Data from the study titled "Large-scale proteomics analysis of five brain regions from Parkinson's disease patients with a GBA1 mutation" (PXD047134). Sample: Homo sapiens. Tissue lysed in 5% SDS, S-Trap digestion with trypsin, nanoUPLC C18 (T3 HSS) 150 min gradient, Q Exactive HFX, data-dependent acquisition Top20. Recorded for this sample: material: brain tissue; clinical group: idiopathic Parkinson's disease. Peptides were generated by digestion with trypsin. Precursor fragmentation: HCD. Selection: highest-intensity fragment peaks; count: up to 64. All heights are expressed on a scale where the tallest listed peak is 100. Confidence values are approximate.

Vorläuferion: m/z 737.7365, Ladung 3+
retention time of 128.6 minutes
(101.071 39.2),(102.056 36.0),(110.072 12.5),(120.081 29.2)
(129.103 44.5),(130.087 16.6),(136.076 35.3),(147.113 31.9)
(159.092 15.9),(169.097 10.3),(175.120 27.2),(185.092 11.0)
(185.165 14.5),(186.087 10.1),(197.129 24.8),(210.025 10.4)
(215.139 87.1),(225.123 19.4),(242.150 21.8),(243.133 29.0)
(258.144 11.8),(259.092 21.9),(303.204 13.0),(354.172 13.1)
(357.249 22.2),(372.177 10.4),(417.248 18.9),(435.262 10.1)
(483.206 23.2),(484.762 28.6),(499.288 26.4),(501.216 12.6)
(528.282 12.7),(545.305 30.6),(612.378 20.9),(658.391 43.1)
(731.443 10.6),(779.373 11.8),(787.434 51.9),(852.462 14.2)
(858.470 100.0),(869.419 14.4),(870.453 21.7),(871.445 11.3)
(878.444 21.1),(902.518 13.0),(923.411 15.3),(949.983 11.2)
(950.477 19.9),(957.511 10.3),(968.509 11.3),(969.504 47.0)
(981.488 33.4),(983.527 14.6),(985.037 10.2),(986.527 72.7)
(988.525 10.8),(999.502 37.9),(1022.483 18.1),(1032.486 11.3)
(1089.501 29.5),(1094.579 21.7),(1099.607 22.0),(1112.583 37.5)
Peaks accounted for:
  147.113 y1
  303.204 y3
  417.248 y4
  545.305 y5
  658.391 y6
  787.434 y7
  858.470 y8
  986.527 y9
  1099.607 y10
  985.037 y17++
  243.133 b2
  372.177 b3
  501.216 b4
  870.453 b7
  999.502 b8
  1112.583 b9
  983.527 b17++
  129.103 y1-H2O
  130.087 y1-NH3
  528.282 y5-NH3
  968.509 y9-H2O
  969.504 y9-NH3
  484.762 y9-H2O++
  225.123 b2-H2O
  354.172 b3-H2O
  483.206 b4-H2O
  852.462 b7-H2O
  981.488 b8-H2O
  1094.579 b9-H2O
  102.056 a1
  215.139 a2
  242.150 internal IQ
  259.092 internal EE
  499.288 internal ELKQ
  101.071 imm. Q
Assignment: EIEELKQELIQAEIQNGVK
Chance of being right: 99%
Mods: none
Molecular formula: C96H163N25O34
Precursor error: +3.7 ppm
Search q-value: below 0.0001
From protein: Aminoacyl tRNA synthase complex-interacting multifunctional protein 1 (AIMP1, Q12904)
Species: Homo sapiens
Neutral mass: 2210.188 Da
Apparently also in the isolation window: SGLQGYDMSTFIR (2+), giving y1 175.120, b3 258.144, y7 869.419, y8 1032.486, y9 1089.501